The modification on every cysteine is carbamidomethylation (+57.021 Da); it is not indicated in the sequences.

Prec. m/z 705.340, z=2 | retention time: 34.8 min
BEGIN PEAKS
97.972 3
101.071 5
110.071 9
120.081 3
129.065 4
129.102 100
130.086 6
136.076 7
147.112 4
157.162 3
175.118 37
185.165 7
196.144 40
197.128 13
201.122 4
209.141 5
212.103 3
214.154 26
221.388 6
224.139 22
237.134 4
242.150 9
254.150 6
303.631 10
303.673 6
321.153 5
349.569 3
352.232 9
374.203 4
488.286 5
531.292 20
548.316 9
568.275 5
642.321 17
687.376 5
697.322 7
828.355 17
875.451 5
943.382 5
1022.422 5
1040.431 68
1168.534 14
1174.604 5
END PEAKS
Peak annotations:
| m/z | ion |
|---|---|
| 101.071 | a1 |
| 136.076 | imm(Y) |
| 175.118 | y1 |
| 214.154 | a2 |
| 224.139 | b2-H2O |
| 242.150 | b2 |
| 352.232 | b3-H2O |
| 568.275 | y4 |
| 697.322 | y5 |
| 828.355 | y6 |
| 943.382 | y7 |
| 1022.422 | y8-H2O |
| 1040.431 | y8 |
| 1168.534 | y9 |
Ranking:
1. QIKPDMETYER [99%]
Mods: none; Molecular formula: C60H96N16O21S; Monoisotopic mass: 1408.6657 Da; Intensity explained: 43%; Bonds covered: 7 of 10; Protein's organism: Homo sapiens; Order not shown by the fragments: Q1-I2, T8-E10

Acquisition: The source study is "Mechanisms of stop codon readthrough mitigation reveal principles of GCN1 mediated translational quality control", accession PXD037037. Organisms in this study: Caenorhabditis elegans and Homo sapiens. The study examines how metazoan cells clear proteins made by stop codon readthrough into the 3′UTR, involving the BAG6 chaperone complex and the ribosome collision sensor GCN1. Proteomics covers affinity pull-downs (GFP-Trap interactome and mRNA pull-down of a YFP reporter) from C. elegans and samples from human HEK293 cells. Cleavage enzyme: trypsin. Fragmentation: HCD; instrument: Q Exactive HF.